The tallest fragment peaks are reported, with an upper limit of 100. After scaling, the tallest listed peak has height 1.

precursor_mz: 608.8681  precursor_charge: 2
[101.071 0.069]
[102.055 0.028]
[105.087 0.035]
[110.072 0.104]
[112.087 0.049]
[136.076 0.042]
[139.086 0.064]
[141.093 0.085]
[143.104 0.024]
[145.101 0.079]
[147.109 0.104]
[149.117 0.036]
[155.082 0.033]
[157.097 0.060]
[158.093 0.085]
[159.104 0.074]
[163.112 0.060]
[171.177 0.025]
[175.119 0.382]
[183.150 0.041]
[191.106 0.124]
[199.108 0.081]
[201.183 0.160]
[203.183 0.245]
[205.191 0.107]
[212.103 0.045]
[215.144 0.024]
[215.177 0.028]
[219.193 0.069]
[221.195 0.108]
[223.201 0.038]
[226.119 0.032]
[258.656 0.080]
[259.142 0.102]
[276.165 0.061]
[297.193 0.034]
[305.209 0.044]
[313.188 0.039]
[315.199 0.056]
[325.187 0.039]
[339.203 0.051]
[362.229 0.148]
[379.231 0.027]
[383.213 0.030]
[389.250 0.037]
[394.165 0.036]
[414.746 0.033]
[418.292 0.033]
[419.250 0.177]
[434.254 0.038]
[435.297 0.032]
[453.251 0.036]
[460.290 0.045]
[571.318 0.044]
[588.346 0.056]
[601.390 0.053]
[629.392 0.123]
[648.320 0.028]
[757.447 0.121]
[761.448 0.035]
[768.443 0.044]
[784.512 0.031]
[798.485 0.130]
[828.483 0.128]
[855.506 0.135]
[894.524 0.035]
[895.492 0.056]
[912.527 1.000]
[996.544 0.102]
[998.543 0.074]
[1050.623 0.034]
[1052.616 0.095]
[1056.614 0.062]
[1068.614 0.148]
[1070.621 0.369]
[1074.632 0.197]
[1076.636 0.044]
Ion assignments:
y1 +R	175.119
y2 +T	276.165
y3 +L	389.250
y4 +A	460.290
y5 +Q	588.346
y7 +PL	798.485
y8 +G	855.506
b1 +[iTRAQ8plex]-G	362.229
b2 +G	419.250
b4 +PL	629.392
b5 +Q	757.447
b6 +A	828.483
y1-NH3	158.093
y2-NH3	259.142
y5-NH3	571.318
LQA internal	313.188
PLQ internal	339.203
immonium Q	101.071
immonium R-NH3	112.087
Suggested sequence: [iTRAQ8plex]-GGPLQALTR (secure)
Chemical formula: C46[13C]7H93N16[15N]O15
Theoretical neutral mass: 1215.7242 Da
Precursor mass error: -2.1 ppm
Intensity explained: 29%
Cleavages seen: 7 of 8
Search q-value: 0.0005
From protein: Thymopoietin (TMPO, A0A8C2NEK8)

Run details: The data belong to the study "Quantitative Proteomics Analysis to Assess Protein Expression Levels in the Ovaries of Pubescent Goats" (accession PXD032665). The sample was prepared from Capra hircus. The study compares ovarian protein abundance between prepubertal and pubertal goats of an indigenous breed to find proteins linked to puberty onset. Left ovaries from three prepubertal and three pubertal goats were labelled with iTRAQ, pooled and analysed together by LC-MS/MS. Experimental condition: strain: Anhui white goat; material: ovary; itraq mix: prepubertal and pubertal ovaries. Proteolysis: trypsin. MS/MS acquired on Q Exactive HF.